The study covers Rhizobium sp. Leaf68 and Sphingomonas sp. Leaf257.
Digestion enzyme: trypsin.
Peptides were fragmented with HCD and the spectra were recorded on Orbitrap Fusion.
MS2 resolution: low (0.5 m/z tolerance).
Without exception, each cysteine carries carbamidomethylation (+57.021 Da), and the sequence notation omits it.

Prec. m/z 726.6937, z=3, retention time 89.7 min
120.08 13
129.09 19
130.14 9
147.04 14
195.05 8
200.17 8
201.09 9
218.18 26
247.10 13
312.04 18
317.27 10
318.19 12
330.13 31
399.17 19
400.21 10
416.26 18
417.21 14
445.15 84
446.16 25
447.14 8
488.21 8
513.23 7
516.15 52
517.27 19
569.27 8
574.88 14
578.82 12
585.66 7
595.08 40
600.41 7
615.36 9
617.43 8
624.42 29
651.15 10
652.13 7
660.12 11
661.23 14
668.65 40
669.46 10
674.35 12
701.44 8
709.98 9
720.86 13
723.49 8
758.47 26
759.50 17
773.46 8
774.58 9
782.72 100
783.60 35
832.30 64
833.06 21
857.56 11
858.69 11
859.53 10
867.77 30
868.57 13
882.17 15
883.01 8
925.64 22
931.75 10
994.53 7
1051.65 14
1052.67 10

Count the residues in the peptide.
The peptide has 21 residues.

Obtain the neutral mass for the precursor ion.
Neutral mass: 2177.059 Da; formula: (m/z − 1.00728) × 3.

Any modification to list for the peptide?
Yes. Present: cyclisation to pyroglutamate on the N-terminus.

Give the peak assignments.
147.04 = y1 +K, 218.18 = y2 +A, 317.27 = y3 +V, 416.26 = y4 +V, 701.44 = y7 +GID, 758.47 = y8 +G, 857.56 = y9 +V, 994.53 = y10 +H, 1051.65 = y11 +G, 595.08 = y12 2+ +H, 668.65 = y13 2+ +F, 782.72 = y15 2+ +DL, 832.30 = y16 2+ +V, 867.77 = y17 2+ +A, 578.82 = y17 3+, 330.13 = b3 +[Gln->pyro-Glu]-QSM, 445.15 = b4 +D, 516.15 = b5 +A, 661.23 = b12 2+, 882.17 = b17 2+, 931.75 = b18 2+ +V, 129.09 = y1-H2O, 200.17 = y2-H2O, 201.09 = y2-NH3, 513.23 = y5-H2O, 773.46 = y15-H2O 2+, 312.04 = b3-H2O, 488.21 = a5, 720.86 = precursor-H2O 3+, 120.08 = immonium F, 446.16 = b4 13C, 517.27 = b5 13C, 1052.67 = y11 13C

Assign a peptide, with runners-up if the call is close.
[Gln->pyro-Glu]-QSMDAVDLFHGHVGGIDVVAK (confident)

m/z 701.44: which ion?
At m/z 701.44 the ion is y7, which denotes the last 7 residues (GIDVVAK), charge 1+.

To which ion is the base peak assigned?
The peak at m/z 782.72 comes from y15 2+, that is, the last 15 residues (DLFHGHVGGIDVVAK), charge 2+.

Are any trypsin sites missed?
No missed sites.